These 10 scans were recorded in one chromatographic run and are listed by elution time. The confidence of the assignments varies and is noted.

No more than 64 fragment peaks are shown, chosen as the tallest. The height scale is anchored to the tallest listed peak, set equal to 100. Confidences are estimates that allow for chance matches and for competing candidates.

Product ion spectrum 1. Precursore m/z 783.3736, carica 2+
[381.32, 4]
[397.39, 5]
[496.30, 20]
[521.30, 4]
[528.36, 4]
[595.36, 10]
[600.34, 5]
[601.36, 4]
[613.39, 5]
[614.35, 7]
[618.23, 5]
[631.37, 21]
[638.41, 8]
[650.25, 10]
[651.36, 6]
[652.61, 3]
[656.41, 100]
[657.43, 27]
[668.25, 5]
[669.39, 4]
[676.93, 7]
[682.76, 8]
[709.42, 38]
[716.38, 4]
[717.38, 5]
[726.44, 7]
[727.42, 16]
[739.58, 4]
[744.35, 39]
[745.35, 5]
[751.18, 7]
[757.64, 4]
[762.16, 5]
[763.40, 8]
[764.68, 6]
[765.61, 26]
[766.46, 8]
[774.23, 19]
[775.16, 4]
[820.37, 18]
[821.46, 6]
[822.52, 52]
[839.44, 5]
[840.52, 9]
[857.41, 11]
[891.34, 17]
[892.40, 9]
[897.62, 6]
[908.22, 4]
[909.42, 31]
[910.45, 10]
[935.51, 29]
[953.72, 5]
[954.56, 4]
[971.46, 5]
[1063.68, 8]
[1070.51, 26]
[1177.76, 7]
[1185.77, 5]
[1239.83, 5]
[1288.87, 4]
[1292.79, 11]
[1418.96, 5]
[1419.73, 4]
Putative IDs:
1. [Carbamidomethyl]-TDDNQILNVDYAK, probability 60%
2. TD[Carbamidomethyl]DNQILNVDYAK, probability 5%
3. anything else, probability 35%
The doubt is over which residue is modified.
Fragment matches (top candidate):
m/z 381.32: y_3
m/z 496.30: y_4
m/z 595.36: y_5
m/z 709.42: y_6
m/z 822.52: y_7
m/z 935.51: y_8
m/z 1063.68: y_9
m/z 1177.76: y_10
m/z 1292.79: y_11
m/z 631.37: b_5
m/z 744.35: b_6
m/z 857.41: b_7
m/z 971.46: b_8
m/z 1070.51: b_9
m/z 1419.73: b_12
m/z 613.39: b_5-H2O
m/z 614.35: b_5-NH3
m/z 726.44: b_6-H2O
m/z 727.42: b_6-NH3
m/z 839.44: b_7-H2O
m/z 840.52: b_7-NH3
m/z 716.38: a_6
m/z 774.23: prec-H2O 2+
m/z 745.35: b_6 iso1

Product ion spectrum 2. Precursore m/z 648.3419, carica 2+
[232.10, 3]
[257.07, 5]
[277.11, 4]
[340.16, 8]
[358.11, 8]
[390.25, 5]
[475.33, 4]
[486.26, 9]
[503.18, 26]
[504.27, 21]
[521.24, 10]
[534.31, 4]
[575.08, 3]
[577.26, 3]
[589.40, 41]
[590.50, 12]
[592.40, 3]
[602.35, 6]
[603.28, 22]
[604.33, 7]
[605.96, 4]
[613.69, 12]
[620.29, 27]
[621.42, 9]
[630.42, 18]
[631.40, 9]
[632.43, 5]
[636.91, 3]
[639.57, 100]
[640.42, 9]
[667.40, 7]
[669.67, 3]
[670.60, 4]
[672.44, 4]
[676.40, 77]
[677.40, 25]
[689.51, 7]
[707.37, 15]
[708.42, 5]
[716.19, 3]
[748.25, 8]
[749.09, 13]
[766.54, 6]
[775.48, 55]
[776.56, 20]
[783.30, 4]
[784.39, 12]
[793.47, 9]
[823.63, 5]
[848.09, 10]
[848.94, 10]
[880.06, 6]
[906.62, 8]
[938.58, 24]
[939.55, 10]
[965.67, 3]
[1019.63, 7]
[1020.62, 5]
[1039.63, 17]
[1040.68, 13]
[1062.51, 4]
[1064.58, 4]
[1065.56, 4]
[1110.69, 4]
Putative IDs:
1. [Carbamidomethyl]-AGATYVSPFLGR, probability 65%
2. anything else, probability 35%
Fragment matches:
m/z 232.10: y_2
m/z 589.40: y_5
m/z 676.40: y_6
m/z 775.48: y_7
m/z 938.58: y_8
m/z 1039.63: y_9
m/z 1110.69: y_10
m/z 257.07: b_3
m/z 358.11: b_4
m/z 521.24: b_5
m/z 620.29: b_6
m/z 707.37: b_7
m/z 1064.58: b_10
m/z 475.33: y_4-NH3
m/z 340.16: b_4-H2O
m/z 503.18: b_5-H2O
m/z 602.35: b_6-H2O
m/z 592.40: a_6
m/z 639.57: prec-H2O 2+
m/z 590.50: y_5 iso1
m/z 621.42: b_6 iso1
m/z 677.40: y_6 iso1
m/z 708.42: b_7 iso1
m/z 776.56: y_7 iso1
m/z 939.55: y_8 iso1
m/z 1040.68: y_9 iso1

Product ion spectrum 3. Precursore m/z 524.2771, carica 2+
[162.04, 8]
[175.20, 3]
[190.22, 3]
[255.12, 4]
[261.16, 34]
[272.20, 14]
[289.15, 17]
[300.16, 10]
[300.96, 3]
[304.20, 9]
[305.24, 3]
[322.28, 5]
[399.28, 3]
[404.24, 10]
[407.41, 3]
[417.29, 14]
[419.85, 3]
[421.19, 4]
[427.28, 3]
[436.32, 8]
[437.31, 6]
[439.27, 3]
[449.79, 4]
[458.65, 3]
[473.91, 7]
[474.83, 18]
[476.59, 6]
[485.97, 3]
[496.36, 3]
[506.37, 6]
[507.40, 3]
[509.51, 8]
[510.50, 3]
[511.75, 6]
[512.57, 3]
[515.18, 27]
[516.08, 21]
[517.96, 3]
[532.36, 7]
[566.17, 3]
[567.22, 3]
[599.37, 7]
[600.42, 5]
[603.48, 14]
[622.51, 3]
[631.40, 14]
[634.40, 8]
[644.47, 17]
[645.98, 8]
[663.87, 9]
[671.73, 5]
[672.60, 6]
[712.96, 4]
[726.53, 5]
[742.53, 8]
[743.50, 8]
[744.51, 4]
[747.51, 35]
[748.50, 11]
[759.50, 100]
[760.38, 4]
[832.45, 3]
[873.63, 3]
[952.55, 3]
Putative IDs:
1. [Delta:H(2)C(2)]-VYDQVLER, probability 55%
2. anything else, probability 45%
Fragment matches:
m/z 175.20: y_1
m/z 304.20: y_2
m/z 417.29: y_3
m/z 644.47: y_5
m/z 759.50: y_6
m/z 289.15: b_2
m/z 404.24: b_3
m/z 532.36: b_4
m/z 631.40: b_5
m/z 873.63: b_7
m/z 399.28: y_3-H2O
m/z 272.20: b_2-NH3
m/z 261.16: a_2
m/z 760.38: y_6 iso1

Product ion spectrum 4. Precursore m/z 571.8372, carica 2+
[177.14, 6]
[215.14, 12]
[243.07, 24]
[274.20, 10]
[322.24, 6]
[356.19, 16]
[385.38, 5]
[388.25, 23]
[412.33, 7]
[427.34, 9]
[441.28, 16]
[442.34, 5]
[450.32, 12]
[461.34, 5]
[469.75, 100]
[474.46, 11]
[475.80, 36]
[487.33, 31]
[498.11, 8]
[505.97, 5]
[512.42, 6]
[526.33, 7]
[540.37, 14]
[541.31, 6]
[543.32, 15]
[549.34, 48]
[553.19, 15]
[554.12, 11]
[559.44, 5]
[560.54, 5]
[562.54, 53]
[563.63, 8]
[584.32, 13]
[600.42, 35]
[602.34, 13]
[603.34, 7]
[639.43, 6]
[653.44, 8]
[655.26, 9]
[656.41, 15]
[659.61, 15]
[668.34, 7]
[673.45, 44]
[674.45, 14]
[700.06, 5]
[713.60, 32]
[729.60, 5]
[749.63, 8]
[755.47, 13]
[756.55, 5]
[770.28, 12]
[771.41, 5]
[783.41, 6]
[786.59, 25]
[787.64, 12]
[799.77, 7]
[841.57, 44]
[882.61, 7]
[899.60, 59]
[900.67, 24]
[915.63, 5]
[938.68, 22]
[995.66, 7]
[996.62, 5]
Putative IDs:
1. [Carbamidomethyl]-FPQLLVNVR, probability 65%
2. anything else, probability 35%
Fragment matches:
m/z 388.25: y_3
m/z 487.33: y_4
m/z 600.42: y_5
m/z 713.60: y_6
m/z 841.57: y_7
m/z 938.68: y_8
m/z 469.75: y_8 2+
m/z 543.32: b_4
m/z 656.41: b_5
m/z 755.47: b_6
m/z 526.33: b_4-NH3
m/z 639.43: b_5-NH3
m/z 177.14: a_1
m/z 274.20: y_2 or a_2
m/z 562.54: prec-H2O 2+
m/z 756.55: b_6 iso1

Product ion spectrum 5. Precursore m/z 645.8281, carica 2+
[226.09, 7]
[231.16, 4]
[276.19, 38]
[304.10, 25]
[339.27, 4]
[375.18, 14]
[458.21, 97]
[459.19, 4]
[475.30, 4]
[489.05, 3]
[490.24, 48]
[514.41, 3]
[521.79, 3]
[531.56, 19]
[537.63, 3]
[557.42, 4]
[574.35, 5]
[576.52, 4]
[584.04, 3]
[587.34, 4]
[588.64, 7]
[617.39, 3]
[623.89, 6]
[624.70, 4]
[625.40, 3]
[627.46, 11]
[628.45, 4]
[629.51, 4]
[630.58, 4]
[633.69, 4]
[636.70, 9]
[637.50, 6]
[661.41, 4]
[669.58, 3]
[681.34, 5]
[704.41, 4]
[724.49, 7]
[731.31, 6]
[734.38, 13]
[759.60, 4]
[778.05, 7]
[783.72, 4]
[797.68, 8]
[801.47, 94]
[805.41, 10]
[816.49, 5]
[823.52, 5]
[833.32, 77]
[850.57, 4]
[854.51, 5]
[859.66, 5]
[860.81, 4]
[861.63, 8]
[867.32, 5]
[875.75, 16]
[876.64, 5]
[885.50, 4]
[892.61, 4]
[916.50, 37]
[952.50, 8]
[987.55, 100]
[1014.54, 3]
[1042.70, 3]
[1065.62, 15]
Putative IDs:
1. [Carbamidomethyl]-FVADPFVPGER, probability 75%
2. anything else, probability 25%
Fragment matches:
m/z 458.21: y_4
m/z 557.42: y_5
m/z 704.41: y_6
m/z 801.47: y_7
m/z 916.50: y_8
m/z 375.18: b_3
m/z 490.24: b_4
m/z 587.34: b_5
m/z 734.38: b_6
m/z 833.32: b_7
m/z 276.19: a_2
m/z 805.41: a_7
m/z 304.10: y_2 or b_2
m/z 987.55: y_9 or b_9
m/z 636.70: prec-H2O 2+
m/z 459.19: y_4 iso1

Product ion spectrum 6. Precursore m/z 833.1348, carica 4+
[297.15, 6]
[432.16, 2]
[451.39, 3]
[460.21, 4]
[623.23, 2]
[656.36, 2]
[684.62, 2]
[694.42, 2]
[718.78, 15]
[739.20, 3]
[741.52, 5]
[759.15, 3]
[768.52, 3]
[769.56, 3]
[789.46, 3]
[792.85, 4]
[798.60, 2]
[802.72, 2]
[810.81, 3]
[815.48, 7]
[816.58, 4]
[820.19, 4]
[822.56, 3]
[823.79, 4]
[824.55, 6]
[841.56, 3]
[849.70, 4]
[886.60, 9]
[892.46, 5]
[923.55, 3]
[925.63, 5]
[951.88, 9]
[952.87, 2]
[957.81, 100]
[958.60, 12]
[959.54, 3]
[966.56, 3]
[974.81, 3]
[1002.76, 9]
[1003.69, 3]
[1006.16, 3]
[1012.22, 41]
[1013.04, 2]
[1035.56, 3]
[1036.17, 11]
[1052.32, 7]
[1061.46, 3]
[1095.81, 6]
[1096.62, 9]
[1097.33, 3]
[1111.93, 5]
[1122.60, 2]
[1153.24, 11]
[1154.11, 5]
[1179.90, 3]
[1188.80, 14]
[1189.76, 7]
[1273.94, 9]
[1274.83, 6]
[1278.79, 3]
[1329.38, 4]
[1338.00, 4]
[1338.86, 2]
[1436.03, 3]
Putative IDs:
1. [Delta:H(2)C(2)]-QAAYPVQGIADSVSYDHYDHYTQAGDLYR, probability 85%
2. anything else, probability 15%
Fragment matches:
m/z 451.39: y_3
m/z 623.23: y_5
m/z 694.42: y_6
m/z 822.56: y_7
m/z 923.55: y_8
m/z 1002.76: y_16 2+
m/z 1153.24: y_19 2+
m/z 1188.80: y_20 2+
m/z 1273.94: y_22 2+
m/z 957.81: y_25 3+
m/z 1012.22: y_26 3+
m/z 297.15: b_3
m/z 460.21: b_4
m/z 656.36: b_6
m/z 841.56: b_8
m/z 1122.60: b_11-H2O
m/z 951.88: y_25-H2O 3+ or y_25-NH3 3+

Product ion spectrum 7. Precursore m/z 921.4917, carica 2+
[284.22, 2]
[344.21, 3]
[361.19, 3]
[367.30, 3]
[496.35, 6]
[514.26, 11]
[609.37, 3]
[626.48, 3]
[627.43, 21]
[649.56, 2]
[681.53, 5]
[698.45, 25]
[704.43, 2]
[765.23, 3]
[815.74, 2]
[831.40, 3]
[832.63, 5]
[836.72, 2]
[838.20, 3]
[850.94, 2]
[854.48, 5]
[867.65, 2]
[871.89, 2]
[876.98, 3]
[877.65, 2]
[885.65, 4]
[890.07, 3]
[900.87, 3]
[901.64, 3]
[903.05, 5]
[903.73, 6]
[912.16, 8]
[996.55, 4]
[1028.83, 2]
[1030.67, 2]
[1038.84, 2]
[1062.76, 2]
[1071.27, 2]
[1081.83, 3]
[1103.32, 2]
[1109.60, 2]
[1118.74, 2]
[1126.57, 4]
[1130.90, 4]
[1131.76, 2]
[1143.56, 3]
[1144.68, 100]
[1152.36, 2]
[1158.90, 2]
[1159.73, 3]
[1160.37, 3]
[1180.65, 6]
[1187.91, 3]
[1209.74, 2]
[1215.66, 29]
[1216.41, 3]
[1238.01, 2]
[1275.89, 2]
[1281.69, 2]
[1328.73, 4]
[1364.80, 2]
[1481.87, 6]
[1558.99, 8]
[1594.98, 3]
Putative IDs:
1. [Carbamidomethyl]-IITELAPEDDDLVLTK, probability 35%
2. anything else, probability 65%
Fragment matches:
m/z 361.19: y_3
m/z 1144.68: y_10
m/z 1215.66: y_11
m/z 1328.73: y_12
m/z 1558.99: y_14
m/z 836.72: y_15 2+
m/z 284.22: b_2
m/z 514.26: b_4
m/z 627.43: b_5
m/z 698.45: b_6
m/z 1481.87: b_13
m/z 1594.98: b_14
m/z 344.21: y_3-NH3
m/z 901.64: y_8-NH3
m/z 1030.67: y_9-NH3
m/z 367.30: b_3-H2O
m/z 496.35: b_4-H2O
m/z 609.37: b_5-H2O
m/z 1364.80: b_12-H2O
m/z 912.16: prec-H2O 2+

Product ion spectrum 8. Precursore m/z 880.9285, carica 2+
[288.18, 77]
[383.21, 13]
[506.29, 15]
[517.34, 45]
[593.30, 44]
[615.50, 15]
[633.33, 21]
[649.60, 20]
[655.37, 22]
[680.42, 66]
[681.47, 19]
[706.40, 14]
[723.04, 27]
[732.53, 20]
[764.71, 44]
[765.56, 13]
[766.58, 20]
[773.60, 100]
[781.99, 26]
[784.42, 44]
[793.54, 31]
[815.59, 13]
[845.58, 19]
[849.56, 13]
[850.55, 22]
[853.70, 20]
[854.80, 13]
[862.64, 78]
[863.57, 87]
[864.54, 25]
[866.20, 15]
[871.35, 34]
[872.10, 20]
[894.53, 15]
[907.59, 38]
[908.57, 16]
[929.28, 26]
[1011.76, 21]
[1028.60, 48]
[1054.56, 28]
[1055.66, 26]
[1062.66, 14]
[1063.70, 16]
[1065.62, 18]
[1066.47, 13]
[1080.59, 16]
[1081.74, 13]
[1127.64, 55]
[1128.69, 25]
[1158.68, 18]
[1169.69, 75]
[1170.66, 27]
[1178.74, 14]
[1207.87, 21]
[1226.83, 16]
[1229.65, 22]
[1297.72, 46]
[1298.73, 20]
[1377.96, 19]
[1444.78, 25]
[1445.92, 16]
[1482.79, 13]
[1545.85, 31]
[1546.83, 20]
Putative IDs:
1. TITFQDFNLSSDLMK at M+1, probability 90%
Fragment matches:
m/z 506.29: y_4
m/z 593.30: y_5
m/z 680.42: y_6
m/z 793.54: y_7
m/z 907.59: y_8
m/z 1054.56: y_9
m/z 1169.69: y_10
m/z 1297.72: y_11
m/z 649.60: y_11 2+
m/z 1444.78: y_12
m/z 723.04: y_12 2+
m/z 1545.85: y_13
m/z 773.60: y_13 2+
m/z 706.40: b_6
m/z 1080.59: b_9
m/z 1482.79: b_13
m/z 1062.66: b_9-H2O
m/z 1063.70: b_9-NH3
m/z 288.18: a_3
m/z 871.35: prec-H2O 2+
m/z 681.47: y_6 iso1
m/z 908.57: y_8 iso1
m/z 1081.74: b_9 iso1
m/z 1170.66: y_10 iso1
m/z 1298.73: y_11 iso1
m/z 1445.92: y_12 iso1
m/z 1546.83: y_13 iso1

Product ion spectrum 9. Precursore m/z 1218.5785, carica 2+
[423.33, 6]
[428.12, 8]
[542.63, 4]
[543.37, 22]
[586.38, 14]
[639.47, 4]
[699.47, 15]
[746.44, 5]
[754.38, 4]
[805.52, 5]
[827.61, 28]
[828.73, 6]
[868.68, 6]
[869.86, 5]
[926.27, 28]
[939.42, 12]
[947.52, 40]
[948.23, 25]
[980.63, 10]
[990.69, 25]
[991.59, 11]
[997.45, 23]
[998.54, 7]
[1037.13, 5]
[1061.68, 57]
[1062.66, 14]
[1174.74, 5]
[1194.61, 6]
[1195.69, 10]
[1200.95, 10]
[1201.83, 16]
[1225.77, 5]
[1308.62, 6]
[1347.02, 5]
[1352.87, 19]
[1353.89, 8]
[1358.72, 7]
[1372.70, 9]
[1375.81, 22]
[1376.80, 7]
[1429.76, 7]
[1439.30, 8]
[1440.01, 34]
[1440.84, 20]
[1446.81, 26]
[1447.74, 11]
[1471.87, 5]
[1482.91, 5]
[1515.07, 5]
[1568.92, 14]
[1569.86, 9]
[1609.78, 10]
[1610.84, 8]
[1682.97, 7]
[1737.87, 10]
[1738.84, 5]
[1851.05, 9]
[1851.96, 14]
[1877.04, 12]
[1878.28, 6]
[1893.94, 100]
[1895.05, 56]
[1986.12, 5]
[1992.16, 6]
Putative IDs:
1. [Carbamidomethyl]-WALDPNNESQYAYQLYYIK, probability 70%
2. anything else, probability 30%
Fragment matches:
m/z 423.33: y_3
m/z 586.38: y_4
m/z 699.47: y_5
m/z 827.61: y_6
m/z 990.69: y_7
m/z 1061.68: y_8
m/z 1352.87: y_10
m/z 1440.01: y_11
m/z 1568.92: y_12
m/z 1682.97: y_13
m/z 1893.94: y_15
m/z 947.52: y_15 2+
m/z 543.37: b_4
m/z 754.38: b_6
m/z 868.68: b_7
m/z 997.45: b_8
m/z 1375.81: b_11
m/z 1446.81: b_12
m/z 1609.78: b_13
m/z 1737.87: b_14
m/z 1851.05: b_15
m/z 1877.04: y_15-NH3
m/z 1992.16: y_16-NH3
m/z 980.63: b_8-NH3
m/z 1194.61: b_10-H2O
m/z 1195.69: b_10-NH3
m/z 1358.72: b_11-NH3
m/z 1429.76: b_12-NH3
m/z 1986.12: a_16
m/z 828.73: y_6 iso1
m/z 991.59: y_7 iso1
m/z 998.54: b_8 iso1
m/z 1062.66: y_8 iso1
m/z 1353.89: y_10 iso1
m/z 1376.80: b_11 iso1
m/z 1440.84: y_11 iso1
m/z 1447.74: b_12 iso1
m/z 1569.86: y_12 iso1
m/z 1610.84: b_13 iso1
m/z 1738.84: b_14 iso1
m/z 1895.05: y_15 iso1

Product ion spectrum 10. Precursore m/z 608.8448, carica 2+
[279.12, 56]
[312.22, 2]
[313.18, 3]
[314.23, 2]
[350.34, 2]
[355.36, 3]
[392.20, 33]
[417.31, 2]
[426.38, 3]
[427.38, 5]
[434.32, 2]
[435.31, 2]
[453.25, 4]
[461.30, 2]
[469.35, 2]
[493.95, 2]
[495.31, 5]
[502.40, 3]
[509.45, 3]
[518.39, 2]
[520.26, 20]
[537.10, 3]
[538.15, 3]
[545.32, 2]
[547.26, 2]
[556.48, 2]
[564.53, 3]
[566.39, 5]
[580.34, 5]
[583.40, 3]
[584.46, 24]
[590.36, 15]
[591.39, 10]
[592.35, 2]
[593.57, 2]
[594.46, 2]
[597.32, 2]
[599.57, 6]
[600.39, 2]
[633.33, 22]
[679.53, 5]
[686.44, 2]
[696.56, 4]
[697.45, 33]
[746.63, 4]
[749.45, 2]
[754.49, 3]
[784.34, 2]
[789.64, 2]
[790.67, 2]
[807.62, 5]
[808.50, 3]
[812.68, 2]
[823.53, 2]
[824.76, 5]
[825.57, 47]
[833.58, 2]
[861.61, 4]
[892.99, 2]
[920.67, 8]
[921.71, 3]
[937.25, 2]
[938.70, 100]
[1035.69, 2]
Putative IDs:
1. ELLDLLQLPY, probability 99%
Fragment matches:
m/z 279.12: y_2
m/z 392.20: y_3
m/z 520.26: y_4
m/z 633.33: y_5
m/z 746.63: y_6
m/z 861.61: y_7
m/z 584.46: b_5
m/z 697.45: b_6
m/z 825.57: b_7
m/z 938.70: b_8
m/z 1035.69: b_9
m/z 502.40: y_4-H2O
m/z 453.25: b_4-H2O
m/z 566.39: b_5-H2O
m/z 679.53: b_6-H2O
m/z 807.62: b_7-H2O
m/z 920.67: b_8-H2O

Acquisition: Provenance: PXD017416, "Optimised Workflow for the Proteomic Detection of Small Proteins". The sample was taken from Bacillus subtilis subsp. subtilis str. 168. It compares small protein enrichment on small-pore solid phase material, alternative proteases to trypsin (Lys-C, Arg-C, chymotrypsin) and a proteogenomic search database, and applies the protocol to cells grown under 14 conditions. Sample conditions: strain: 168 trp+; material: cells; extract: trypsin digest; method: LTQ Orbitrap Elite, CID. The digestion used trypsin. Fragment ions were generated by CID. Fragment m/z values are accurate only to about 0.5.